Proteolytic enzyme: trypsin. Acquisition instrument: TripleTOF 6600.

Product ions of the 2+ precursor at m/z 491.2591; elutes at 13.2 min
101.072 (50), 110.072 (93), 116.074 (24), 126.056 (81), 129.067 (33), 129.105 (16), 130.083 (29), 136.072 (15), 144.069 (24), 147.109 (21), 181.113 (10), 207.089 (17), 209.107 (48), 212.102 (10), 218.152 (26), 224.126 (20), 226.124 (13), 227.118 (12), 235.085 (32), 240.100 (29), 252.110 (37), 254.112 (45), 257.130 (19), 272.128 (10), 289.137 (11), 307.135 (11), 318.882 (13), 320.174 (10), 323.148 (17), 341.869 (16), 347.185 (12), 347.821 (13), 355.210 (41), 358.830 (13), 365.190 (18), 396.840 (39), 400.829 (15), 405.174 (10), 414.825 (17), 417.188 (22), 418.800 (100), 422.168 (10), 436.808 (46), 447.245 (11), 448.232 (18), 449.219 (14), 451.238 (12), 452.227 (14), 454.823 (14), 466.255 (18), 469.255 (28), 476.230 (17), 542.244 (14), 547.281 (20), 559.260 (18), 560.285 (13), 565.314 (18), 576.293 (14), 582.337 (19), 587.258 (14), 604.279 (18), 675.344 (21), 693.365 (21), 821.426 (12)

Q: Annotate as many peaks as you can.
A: [(101.072, "Q immonium"), (110.072, "H immonium"), (129.105, "y1-H2O"), (144.069, "b1"), (218.152, "y2"), (254.112, "b2-H2O"), (272.128, "b2"), (323.148, "NHA internal"), (347.185, "y6-NH3++"), (355.210, "y3"), (452.227, "y4-NH3"), (469.255, "y4"), (565.314, "y5-NH3"), (582.337, "y5"), (693.365, "y6-NH3"), (821.426, "y7-NH3")]

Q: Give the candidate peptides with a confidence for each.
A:
1. [Acetyl]-TQQLNHAK (99%)

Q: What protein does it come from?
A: tRNA-2-methylthio-N(6)-dimethylallyladenosine synthase (miaB, A4QEV7), residues 2 to 9.

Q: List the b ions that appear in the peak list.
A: b1 and b2.